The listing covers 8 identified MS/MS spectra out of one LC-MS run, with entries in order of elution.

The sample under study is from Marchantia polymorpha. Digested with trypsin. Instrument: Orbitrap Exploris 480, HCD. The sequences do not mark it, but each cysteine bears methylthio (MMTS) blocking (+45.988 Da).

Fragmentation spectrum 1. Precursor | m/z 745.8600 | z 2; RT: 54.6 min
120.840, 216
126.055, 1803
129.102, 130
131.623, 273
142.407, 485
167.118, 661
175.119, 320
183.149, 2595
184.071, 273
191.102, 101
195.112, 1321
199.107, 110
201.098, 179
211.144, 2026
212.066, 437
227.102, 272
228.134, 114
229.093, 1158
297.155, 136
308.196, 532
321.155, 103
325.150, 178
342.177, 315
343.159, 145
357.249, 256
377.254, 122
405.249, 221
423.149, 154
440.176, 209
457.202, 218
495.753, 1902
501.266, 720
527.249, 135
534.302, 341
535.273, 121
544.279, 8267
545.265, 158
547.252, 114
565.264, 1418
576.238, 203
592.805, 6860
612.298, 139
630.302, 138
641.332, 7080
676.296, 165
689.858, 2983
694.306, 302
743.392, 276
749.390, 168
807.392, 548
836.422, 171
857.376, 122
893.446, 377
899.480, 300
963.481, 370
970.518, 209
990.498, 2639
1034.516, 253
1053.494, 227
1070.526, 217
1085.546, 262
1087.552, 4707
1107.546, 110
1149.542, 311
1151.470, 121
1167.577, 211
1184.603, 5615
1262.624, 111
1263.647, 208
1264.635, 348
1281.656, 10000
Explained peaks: 565.264 = y5, 694.306 = y6 +E, 807.392 = y7 +I, 963.481 = y9 +GV, 1034.516 = y10 +A, 1149.542 = y11 +D, 1262.624 = y12 +L, 229.093 = b2 +NN, 342.177 = b3 +L, 457.202 = b4 +D, 129.102 = y1-H2O, 501.266 = y5-CH4SO, 547.252 = y5-H2O, 676.296 = y6-H2O, 743.392 = y7-CH4SO, 899.480 = y9-CH4SO, 970.518 = y10-CH4SO, 1085.546 = y11-CH4SO, 212.066 = b2-NH3, 325.150 = b3-NH3, 440.176 = b4-NH3, 201.098 = a2
Assignment: NNLDAGVIEPSM[Oxidation]SK
Certainty: fairly high, 90%
PTMs: oxidation on M12; Formula: C61H103N17O24S; Theoretical neutral mass: 1489.7083 Da; Cleavages seen: 7 of 13
Apparently also in the isolation window: LPPPPPGSSQPVYR [z=2] - 175.119 = y1, 211.144 = b2, 308.196 = b3, 405.249 = b4, 534.302 = y4, 749.390 = y6, 836.422 = y7, 893.446 = y8, 990.498 = y9, 1087.552 = y10, 1184.603 = y11, 1281.656 = y12

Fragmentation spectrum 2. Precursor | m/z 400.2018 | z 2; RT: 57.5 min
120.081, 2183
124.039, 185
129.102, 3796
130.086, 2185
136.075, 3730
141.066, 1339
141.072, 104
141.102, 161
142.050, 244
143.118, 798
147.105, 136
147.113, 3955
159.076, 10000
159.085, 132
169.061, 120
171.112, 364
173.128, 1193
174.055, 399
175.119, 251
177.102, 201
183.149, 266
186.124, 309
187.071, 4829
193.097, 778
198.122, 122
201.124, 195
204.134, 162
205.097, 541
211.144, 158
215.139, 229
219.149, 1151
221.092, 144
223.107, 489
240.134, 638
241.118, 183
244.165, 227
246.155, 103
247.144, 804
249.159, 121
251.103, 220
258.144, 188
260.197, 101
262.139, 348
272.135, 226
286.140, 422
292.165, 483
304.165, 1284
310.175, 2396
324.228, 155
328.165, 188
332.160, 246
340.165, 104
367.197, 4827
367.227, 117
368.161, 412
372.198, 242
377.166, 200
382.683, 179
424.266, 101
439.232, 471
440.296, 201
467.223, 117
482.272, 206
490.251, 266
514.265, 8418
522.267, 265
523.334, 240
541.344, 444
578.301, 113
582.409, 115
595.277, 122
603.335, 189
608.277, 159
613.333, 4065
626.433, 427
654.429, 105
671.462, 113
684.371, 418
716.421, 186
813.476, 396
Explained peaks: 147.113 = y1 +K, 310.175 = y2 +Y, 367.197 = y3 +G, 514.265 = y4 +F, 613.333 = y5 +V, 684.371 = y6 +A, 187.071 = b2 +DA, 286.140 = b3 +V, 129.102 = y1-H2O, 130.086 = y1-NH3, 292.165 = y2-H2O, 169.061 = b2-H2O, 159.076 = a2, 258.144 = a3, 143.118 = int(AV-CO), 171.112 = int(AV), 177.102 = int(FG-CO), 193.097 = int(GY-CO), 205.097 = int(FG), 219.149 = int(VF-CO), 221.092 = int(GY), 247.144 = int(VF), 304.165 = int(VFG), 368.161 = int(FGY), 120.081 = imm(F), 136.075 = imm(Y)
Assignment: DAVFGYK
Certainty: high, 99%
PTMs: none; Formula: C38H54N8O11; Theoretical neutral mass: 798.3912 Da; Cleavages seen: 6 of 6

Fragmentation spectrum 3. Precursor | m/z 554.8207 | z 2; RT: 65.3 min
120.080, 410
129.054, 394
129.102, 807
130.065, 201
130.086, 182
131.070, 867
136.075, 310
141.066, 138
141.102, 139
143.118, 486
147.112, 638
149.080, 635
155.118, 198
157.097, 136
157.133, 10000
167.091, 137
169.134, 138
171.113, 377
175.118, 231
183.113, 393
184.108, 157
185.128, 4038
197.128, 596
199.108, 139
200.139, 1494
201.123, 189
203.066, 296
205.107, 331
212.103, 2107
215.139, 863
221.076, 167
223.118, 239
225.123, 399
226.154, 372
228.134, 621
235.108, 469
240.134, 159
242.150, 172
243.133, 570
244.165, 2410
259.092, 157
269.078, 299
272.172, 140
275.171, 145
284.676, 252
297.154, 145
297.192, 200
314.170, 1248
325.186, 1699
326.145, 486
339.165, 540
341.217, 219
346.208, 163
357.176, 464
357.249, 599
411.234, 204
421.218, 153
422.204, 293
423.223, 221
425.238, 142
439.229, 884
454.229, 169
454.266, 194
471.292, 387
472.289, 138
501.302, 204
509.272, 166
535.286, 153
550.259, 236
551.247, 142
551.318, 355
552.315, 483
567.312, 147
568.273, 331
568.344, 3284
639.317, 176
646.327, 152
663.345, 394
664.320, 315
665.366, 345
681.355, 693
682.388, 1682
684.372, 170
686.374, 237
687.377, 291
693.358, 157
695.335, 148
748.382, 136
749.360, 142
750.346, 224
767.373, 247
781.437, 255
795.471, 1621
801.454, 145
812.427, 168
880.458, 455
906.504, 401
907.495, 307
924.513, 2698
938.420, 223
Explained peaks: 147.112 = y1 +K, 244.165 = y2 +P, 357.249 = y3 +L, 471.292 = y4 +N, 568.344 = y5 +P, 284.676 = y5 2+, 682.388 = y6 +N, 795.471 = y7 +L, 924.513 = y8 +E, 185.128 = b2 +AI, 314.170 = b3 +E, 129.102 = y1-H2O, 130.086 = y1-NH3, 226.154 = y2-H2O, 454.266 = y4-NH3, 551.318 = y5-NH3, 665.366 = y6-NH3, 906.504 = y8-H2O, 907.495 = y8-NH3, 157.133 = a2, 184.108 = int(NP-CO), 200.139 = int(LN-CO), 212.103 = int(NP), 215.139 = int(IE-CO), 225.123 = int(IE-H2O), 228.134 = int(LN), 243.133 = int(IE), 325.186 = int(LNP), 326.145 = int(NPN), 339.165 = int(ELN-H2O), 357.176 = int(ELN), 439.229 = int(LNPN), 454.229 = int(ELNP)
Assignment: AIELNPNLPK
Certainty: high, 99%
PTMs: none; Formula: C50H85N13O15; Theoretical neutral mass: 1107.6288 Da; Cleavages seen: 8 of 9

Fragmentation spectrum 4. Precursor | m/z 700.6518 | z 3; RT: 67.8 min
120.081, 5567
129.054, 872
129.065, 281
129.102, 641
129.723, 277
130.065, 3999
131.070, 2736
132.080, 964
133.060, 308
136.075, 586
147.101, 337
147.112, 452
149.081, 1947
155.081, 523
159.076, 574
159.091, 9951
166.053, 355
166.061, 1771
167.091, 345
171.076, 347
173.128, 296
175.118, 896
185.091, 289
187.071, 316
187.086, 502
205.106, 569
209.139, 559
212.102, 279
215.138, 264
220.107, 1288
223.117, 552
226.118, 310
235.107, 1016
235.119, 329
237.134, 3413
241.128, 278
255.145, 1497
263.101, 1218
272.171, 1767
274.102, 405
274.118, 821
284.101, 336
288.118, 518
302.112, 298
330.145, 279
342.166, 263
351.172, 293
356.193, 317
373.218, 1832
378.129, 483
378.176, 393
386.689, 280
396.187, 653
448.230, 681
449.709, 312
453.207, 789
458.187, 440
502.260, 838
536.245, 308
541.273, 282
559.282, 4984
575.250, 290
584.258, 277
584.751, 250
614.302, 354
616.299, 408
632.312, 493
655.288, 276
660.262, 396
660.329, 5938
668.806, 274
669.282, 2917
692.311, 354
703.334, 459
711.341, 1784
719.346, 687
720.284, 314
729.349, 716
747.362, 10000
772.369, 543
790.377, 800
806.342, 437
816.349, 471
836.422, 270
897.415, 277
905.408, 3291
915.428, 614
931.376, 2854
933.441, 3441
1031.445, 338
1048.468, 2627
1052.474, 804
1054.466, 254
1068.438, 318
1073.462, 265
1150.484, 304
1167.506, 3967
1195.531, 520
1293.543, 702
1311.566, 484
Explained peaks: 175.118 = y1 +R, 272.171 = y2 +P, 373.218 = y3 +T, 502.260 = y4 +E, 559.282 = y5 +G, 660.329 = y6 +T, 747.362 = y7 +S, 933.441 = y8 +W, 1048.468 = y9 +D, 1195.531 = y10 +F, 237.134 = b2 +VH, 448.230 = b5 +PGG, 632.312 = b7 +PS, 719.346 = b8 +S, 790.377 = b9 +A, 905.408 = b10 +D, 453.207 = b10 2+, 1052.474 = b11 +F, 1167.506 = b12 +D, 584.258 = b12 2+, 255.145 = y2-NH3, 356.193 = y3-NH3, 541.273 = y5-H2O, 729.349 = y7-H2O, 915.428 = y8-H2O, 1031.445 = y9-NH3, 1293.543 = y11-NH3, 614.302 = b7-H2O, 351.172 = b8-H2O 2+, 772.369 = b9-H2O, 386.689 = b9-H2O 2+, 575.250 = b12-H2O 2+, 209.139 = a2, 155.081 = int(PG), 159.076 = int(SA), 185.091 = int(PS), 187.071 = int(AD), 212.102 = int(PGG), 235.107 = int(DF-CO), 235.119 = int(HP), 263.101 = int(DF), 274.102 = int(SAD), 274.118 = int(WS), 288.118 = int(TGE), 302.112 = int(DW), 378.129 = int(DFD), 396.187 = int(PGGPS), 458.187 = int(PSSAD), 120.081 = imm(F), 159.091 = imm(W)
Assignment: VHPGGPSSADFDWSTGETPR
Certainty: high, 99%
PTMs: none; Formula: C91H130N26O32; Theoretical neutral mass: 2098.9344 Da; Cleavages seen: 15 of 19

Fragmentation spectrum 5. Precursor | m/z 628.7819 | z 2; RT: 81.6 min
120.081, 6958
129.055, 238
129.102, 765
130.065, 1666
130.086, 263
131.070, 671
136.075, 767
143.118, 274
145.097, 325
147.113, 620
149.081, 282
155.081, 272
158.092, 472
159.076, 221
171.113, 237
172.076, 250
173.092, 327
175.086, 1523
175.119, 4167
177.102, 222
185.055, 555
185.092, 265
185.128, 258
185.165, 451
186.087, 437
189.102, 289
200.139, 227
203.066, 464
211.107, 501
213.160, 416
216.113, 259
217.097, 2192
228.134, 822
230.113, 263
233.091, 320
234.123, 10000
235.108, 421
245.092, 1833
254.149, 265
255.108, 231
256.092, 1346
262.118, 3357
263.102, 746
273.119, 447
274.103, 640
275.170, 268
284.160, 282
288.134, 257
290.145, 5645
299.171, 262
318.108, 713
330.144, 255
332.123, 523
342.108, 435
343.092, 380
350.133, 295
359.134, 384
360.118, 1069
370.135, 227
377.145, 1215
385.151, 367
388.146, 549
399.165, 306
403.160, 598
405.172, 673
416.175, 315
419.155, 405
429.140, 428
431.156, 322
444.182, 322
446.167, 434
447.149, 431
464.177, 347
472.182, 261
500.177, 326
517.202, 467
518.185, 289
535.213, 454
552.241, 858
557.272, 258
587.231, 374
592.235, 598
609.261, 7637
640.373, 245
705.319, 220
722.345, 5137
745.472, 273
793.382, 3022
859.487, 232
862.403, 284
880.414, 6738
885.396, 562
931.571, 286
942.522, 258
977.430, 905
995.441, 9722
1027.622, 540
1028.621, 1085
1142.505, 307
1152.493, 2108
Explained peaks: 175.119 = y1 +R, 290.145 = y2 +D, 405.172 = y3 +D, 552.241 = y4 +F, 609.261 = y5 +G, 722.345 = y6 +L, 793.382 = y7 +A, 880.414 = y8 +S, 995.441 = y9 +D, 1142.505 = y10 +F, 262.118 = b2 +NF, 377.145 = b3 +D, 464.177 = b4 +S, 535.213 = b5 +A, 705.319 = b7 +LG, 158.092 = y1-NH3, 273.119 = y2-NH3, 388.146 = y3-NH3, 592.235 = y5-NH3, 862.403 = y8-H2O, 977.430 = y9-H2O, 245.092 = b2-NH3, 359.134 = b3-H2O, 360.118 = b3-NH3, 446.167 = b4-H2O, 447.149 = b4-NH3, 517.202 = b5-H2O, 518.185 = b5-NH3, 234.123 = a2, 143.118 = int(LG-CO), 159.076 = int(SA), 171.113 = int(LG), 185.128 = int(AL), 235.108 = int(FD-CO), 263.102 = int(FD), 332.123 = int(FDS-H2O), 350.133 = int(FDS), 120.081 = imm(F)
Assignment: NFDSALGFDDR
Certainty: high, 99%
PTMs: none; Formula: C54H77N15O20; Theoretical neutral mass: 1255.5469 Da; Cleavages seen: 10 of 10
Apparently also in the isolation window: DSAVNAICYGAK [z=2] - 147.113 = y1, 203.066 = b2, 274.103 = b3, 275.170 = y3, 587.231 = y5, 885.396 = y8

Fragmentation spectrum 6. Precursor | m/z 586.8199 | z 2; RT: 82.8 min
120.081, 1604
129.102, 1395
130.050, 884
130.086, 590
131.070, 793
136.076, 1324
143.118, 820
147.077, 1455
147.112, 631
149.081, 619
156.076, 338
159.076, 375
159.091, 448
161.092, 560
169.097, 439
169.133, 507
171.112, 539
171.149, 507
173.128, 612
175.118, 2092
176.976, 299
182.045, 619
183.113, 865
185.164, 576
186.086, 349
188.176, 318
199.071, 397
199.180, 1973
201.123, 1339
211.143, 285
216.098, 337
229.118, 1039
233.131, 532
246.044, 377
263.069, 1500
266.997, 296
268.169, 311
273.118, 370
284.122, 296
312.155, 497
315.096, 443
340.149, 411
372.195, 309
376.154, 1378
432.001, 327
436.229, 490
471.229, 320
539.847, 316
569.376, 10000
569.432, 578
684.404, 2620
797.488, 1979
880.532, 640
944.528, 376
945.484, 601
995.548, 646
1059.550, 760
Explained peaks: 175.118 = y1 +R, 569.376 = y5, 684.404 = y6 +D, 797.488 = y7 +L, 944.528 = y8 +M[Oxidation], 1059.550 = y9 +D, 229.118 = b2 +LD, 376.154 = b3 +M[Oxidation], 995.548 = y9-CH4SO, 312.155 = b3-CH4SO, 471.229 = b4-H2O, 201.123 = a2, 169.097 = int(PA), 263.069 = int(DM[Oxidation]), 284.122 = int(DPA)
Assignment: LDM[Oxidation]LDPALLR
Certainty: high, 99%
PTMs: oxidation on M3; Formula: C51H89N13O16S; Theoretical neutral mass: 1171.6271 Da; Cleavages seen: 6 of 9

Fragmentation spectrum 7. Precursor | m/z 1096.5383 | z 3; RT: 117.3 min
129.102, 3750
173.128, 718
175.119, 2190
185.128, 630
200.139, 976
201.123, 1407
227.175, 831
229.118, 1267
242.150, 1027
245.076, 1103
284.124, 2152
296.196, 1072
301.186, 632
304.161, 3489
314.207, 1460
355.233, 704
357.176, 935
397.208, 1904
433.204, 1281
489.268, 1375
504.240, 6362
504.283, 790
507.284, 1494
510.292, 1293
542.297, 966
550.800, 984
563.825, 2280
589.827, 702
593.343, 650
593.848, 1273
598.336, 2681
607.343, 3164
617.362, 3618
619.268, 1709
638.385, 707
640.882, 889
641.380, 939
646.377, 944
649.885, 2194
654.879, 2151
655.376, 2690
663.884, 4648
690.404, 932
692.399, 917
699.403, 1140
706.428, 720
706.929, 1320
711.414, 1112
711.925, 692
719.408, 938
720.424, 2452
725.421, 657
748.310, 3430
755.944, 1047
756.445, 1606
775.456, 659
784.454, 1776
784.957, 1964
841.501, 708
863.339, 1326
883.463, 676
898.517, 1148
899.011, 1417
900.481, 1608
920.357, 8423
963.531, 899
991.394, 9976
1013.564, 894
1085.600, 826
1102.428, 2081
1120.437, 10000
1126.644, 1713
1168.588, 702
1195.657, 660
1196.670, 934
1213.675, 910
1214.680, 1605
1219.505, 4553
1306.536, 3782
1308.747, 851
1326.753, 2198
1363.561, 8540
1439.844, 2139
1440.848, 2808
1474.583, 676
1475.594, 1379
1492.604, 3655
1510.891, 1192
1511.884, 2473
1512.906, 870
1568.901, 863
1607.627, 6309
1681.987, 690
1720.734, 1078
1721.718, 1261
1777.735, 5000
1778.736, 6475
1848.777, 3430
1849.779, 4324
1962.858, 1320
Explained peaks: 175.119 = y1 +R, 304.161 = y2 +E, 433.204 = y3 +E, 504.240 = y4 +A, 619.268 = y5 +D, 748.310 = y6 +E, 863.339 = y7 +D, 920.357 = y8 +G, 991.394 = y9 +A, 1120.437 = y10 +E, 1219.505 = y11 +V, 1306.536 = y12 +S, 1363.561 = y13 +G, 1492.604 = y14 +E, 1607.627 = y15 +D, 1777.735 = y17 +GL, 1848.777 = y18 +A, 200.139 = b2 +KA, 301.186 = b3 +T, 489.268 = b5 +ST, 617.362 = b6 +K, 900.481 = b9 +PAD, 1013.564 = b10 +L, 507.284 = b10 2+, 1126.644 = b11 +L, 563.825 = b11 2+, 1213.675 = b12 +S, 607.343 = b12 2+, 1326.753 = b13 +L, 663.884 = b13 2+, 1439.844 = b14 +L, 720.424 = b14 2+, 1510.891 = b15 +A, 755.944 = b15 2+, 784.454 = b16 2+ +G, 898.517 = b18 2+ +LD, 1102.428 = y10-H2O, 1474.583 = y14-H2O, 1195.657 = b12-H2O, 598.336 = b12-H2O 2+, 1308.747 = b13-H2O, 654.879 = b13-H2O 2+, 655.376 = b13-NH3 2+, 711.414 = b14-H2O 2+, 775.456 = b16-H2O 2+, 173.128 = int(LS-CO), 185.128 = int(LA), 201.123 = int(LS), 227.175 = int(LL), 229.118 = int(DL), 242.150 = int(LAG), 245.076 = int(DE), 284.124 = int(PAD), 296.196 = int(LLS-H2O), 314.207 = int(LLS), 355.233 = int(LLAG), 357.176 = int(AGLD), 397.208 = int(PADL), 510.292 = int(PADLL), 756.445 = b15 2+ M+1, 784.957 = b16 2+ M+1, 899.011 = b18 2+ M+1, 1196.670 = b12-H2O M+1, 1440.848 = b14 M+1, 1778.736 = y17 M+1, 1849.779 = y18 M+1
Assignment: KATSTKPADLLSLLAGLDEGSVEAGDEDAEER
Certainty: high, 99%
PTMs: none; Formula: C137H227N37O56; Theoretical neutral mass: 3286.6052 Da; Cleavages seen: 27 of 31

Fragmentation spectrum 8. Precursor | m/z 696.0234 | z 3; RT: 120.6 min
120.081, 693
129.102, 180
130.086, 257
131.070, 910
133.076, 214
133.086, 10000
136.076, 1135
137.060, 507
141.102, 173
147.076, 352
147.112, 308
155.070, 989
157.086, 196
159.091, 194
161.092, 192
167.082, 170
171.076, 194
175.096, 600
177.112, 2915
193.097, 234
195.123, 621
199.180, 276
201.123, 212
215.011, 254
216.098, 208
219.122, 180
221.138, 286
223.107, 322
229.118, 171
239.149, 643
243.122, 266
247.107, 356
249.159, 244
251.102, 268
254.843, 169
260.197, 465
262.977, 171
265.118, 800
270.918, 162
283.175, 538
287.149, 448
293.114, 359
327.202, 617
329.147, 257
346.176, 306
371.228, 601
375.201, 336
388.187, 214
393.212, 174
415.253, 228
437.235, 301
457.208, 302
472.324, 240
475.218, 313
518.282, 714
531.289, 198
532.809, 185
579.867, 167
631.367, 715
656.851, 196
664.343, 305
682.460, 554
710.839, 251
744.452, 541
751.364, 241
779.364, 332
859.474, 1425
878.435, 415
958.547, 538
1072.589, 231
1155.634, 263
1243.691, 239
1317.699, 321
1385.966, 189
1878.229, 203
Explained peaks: 147.112 = y1 +K, 260.197 = y2 +L, 195.123 = y3 2+ +E, 518.282 = y4 +E, 631.367 = y5 +I, 744.452 = y6 +L, 859.474 = y7 +D, 958.547 = y8 +V, 1072.589 = y9 +N, 1317.699 = y12 +GST, 293.114 = b2 +EY, 129.102 = y1-H2O, 130.086 = y1-NH3, 371.228 = y3-H2O, 1155.634 = y10-H2O, 388.187 = b3-H2O, 475.218 = b4-H2O, 751.364 = b6-H2O, 265.118 = a2, 329.147 = int(NVD), 136.076 = imm(Y)
Assignment: EYLSYLGSTNVDLIEELK
Certainty: high, 99%
PTMs: none; Formula: C94H148N20O33; Theoretical neutral mass: 2085.0518 Da; Cleavages seen: 11 of 17